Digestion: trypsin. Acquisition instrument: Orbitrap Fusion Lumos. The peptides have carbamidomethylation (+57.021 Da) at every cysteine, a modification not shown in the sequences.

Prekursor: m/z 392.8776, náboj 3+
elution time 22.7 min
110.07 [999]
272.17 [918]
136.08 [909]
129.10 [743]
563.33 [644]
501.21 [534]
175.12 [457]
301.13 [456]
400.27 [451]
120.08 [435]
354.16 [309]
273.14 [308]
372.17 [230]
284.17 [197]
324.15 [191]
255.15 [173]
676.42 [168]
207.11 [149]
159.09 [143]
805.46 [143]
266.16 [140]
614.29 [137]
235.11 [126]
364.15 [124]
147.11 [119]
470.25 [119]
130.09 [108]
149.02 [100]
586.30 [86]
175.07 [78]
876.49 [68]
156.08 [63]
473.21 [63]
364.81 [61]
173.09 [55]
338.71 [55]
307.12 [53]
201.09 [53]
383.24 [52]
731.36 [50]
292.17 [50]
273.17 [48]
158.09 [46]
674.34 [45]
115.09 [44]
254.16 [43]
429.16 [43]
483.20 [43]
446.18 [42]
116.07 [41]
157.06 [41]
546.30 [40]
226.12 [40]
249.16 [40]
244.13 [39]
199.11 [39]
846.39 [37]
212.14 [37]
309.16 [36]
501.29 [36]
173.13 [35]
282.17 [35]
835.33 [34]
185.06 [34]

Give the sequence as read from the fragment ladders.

Precursor m/z 392.8776 at 3+ works out to 1175.611 Da neutral mass.

Stepping through the y ions from the C-terminus, beginning from water plus a proton (19.018):
y1 175.12: +156.10 = R
y2 272.17: +97.05 = P
y3 400.27: +128.10 = K
y4 563.33: +163.06 = Y
y5 676.42: +113.09 = L/I
y6 805.46: +129.04 = E
y7 876.49: +71.03 = A
Intact peptide (MH+) less the final y ion: 300.13 = a gap that could be H + Y, or N + W

From the N-terminus, the b series, with one proton (1.007) as its origin:
b2 301.13: +300.12 = a gap that could be H + Y, or N + W
b3 372.17: +71.04 = A
b4 501.21: +129.04 = E
b5 614.29: +113.08 = L/I

Partial sequence: {300.12}AELYKPR. I and L are not distinguished.

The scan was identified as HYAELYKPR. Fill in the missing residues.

300.12 = HY (calculated 300.122)
Its calculated mass is 1175.609 Da, and the precursor gives 1175.611.

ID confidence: high
Peaks accounted for: 175.12 [y1 +R], 272.17 [y2 +P], 400.27 [y3 +K], 563.33 [y4 +Y], 282.17 [y4++], 676.42 [y5 +L], 338.71 [y5++], 805.46 [y6 +E], 876.49 [y7 +A], 301.13 [b2 +HY], 372.17 [b3 +A], 501.21 [b4 +E], 614.29 [b5 +L], 158.09 [y1-NH3], 254.16 [y2-H2O], 255.15 [y2-NH3], 383.24 [y3-NH3], 546.30 [y4-NH3], 354.16 [b3-H2O], 483.20 [b4-H2O], 273.14 [a2], 473.21 [a4], 586.30 [a5], 173.09 [int(AE-CO)], 201.09 [int(AE)], 207.11 [int(YA-CO)], 235.11 [int(YA)], 292.17 [int(YK)], 364.15 [int(YAE)], 110.07 [imm. H], 136.08 [imm. Y]